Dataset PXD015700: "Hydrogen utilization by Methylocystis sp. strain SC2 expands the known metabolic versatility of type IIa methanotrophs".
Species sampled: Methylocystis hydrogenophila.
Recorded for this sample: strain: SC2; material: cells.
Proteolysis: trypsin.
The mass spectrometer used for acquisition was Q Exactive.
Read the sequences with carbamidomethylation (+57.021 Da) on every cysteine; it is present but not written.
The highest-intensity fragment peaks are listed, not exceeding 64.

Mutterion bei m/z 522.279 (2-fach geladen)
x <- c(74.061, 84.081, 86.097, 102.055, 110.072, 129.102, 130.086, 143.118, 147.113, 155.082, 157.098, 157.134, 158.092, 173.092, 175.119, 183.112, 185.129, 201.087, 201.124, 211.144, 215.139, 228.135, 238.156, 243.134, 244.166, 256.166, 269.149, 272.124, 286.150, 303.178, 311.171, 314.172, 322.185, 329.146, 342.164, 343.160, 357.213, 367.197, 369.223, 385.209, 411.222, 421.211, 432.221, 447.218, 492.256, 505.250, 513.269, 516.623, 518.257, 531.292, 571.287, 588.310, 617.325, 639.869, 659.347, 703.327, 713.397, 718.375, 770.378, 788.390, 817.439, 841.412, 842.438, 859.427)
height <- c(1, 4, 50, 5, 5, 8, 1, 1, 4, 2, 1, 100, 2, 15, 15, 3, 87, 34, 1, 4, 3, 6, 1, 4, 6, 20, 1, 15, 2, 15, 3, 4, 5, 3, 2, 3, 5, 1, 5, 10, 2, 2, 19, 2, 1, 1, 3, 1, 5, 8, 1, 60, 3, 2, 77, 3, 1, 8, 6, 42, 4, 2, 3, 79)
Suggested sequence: ALAEAGVEGAR
Reliability: very strong
Close rivals: none
Mods: none; Calculated monoisotopic mass: 1042.5407 Da; Share of listed intensity explained: 88%; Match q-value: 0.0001; Order not fixed by the main ion series: A1-L2, G9-A10
What each peak is:
157.134,a2+
185.129,b2+
859.427,y9+
659.347,y7+
588.310,y6+
86.097,Imm-L/I
788.390,y8+
201.087,int. AE
256.166,b3+
432.221,y4+
303.178,y3+
272.124,int. AEA
173.092,int. AE-CO
175.119,y1+
385.209,b4+
129.102,int. GV-CO
531.292,y5+
228.135,int. AGV
770.378,y8-H2O+
357.213,a4+
102.055,Imm-E
314.172,int. LAE
513.269,b6+
343.160,int. GVEG
329.146,int. AEAG
286.150,y3-NH3+
158.092,y1-NH3+
841.412,y9-H2O+
421.211,y9-H2O++
157.098,int. GV
367.197,b4-H2O+
571.287,y6-NH3+
238.156,b3-H2O+